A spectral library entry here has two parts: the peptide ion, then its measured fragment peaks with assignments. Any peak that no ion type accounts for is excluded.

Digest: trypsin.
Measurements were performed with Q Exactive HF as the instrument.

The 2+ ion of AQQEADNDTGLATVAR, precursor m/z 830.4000
175.119 100 y1
183.076 46 b2-NH3
200.102 73 b2
230.114 26 int(QE-CO)
240.097 41 int(QE-H2O)
246.156 38 y2
258.108 30 int(QE)
311.135 38 b3-NH3
328.159 32 b3
345.224 21 y3
446.272 27 y4
517.310 59 y5
687.417 46 y7
788.467 73 y8
903.491 32 y9
1017.520 67 y10
1132.550 50 y11
1203.585 60 y12
1332.637 31 y13
1443.665 29 y14-NH3
Assignment confidence: 0.99

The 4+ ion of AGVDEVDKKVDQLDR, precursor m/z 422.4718
129.065 15 b2
175.119 100 y1
272.123 15 int(GVD)
290.145 19 y2
344.145 18 int(VDE)
403.231 22 y3
514.266 18 y4-NH3
531.289 69 y4
646.318 51 y5
745.380 94 y6
873.481 71 y7
Assignment confidence: 0.99

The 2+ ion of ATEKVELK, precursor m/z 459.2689
129.102 100 y1-H2O
130.086 33 y1-NH3
145.097 21 a2
147.113 38 y1
155.082 12 b2-H2O
173.092 13 b2
201.123 6 int(VE-CO)
203.102 10 int(TE-CO)
213.087 4 int(TE-H2O)
229.118 10 int(VE)
231.097 5 int(TE)
240.134 19 int(EK-H2O)
242.187 6 y2-H2O
258.145 9 int(EK)
260.197 33 y2
284.125 4 b3-H2O
339.202 6 int(EKV-H2O)
357.214 11 int(EKV)
359.192 4 int(TEK)
371.229 15 y3-H2O
389.240 11 y3
423.749 5 y7 2+
470.297 5 y4-H2O
486.258 5 int(EKVE)
488.308 21 y4
511.289 8 b5-H2O
529.300 7 b5
616.401 20 y5
640.336 3 b6-H2O
658.343 9 b6
727.429 5 y6-H2O
745.442 14 y6
846.495 5 y7
Assignment confidence: 0.99

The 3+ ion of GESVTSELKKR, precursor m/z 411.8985
158.092 11 y1-NH3
159.076 100 a2
175.119 100 y1
187.071 49 b2
300.119 14 int(TSE-H2O)
303.213 31 y2
318.127 13 int(TSE)
431.254 21 y7 2+
431.309 36 y3
544.389 54 y4
673.437 41 y5
760.460 71 y6
861.517 95 y7
Assignment confidence: 0.99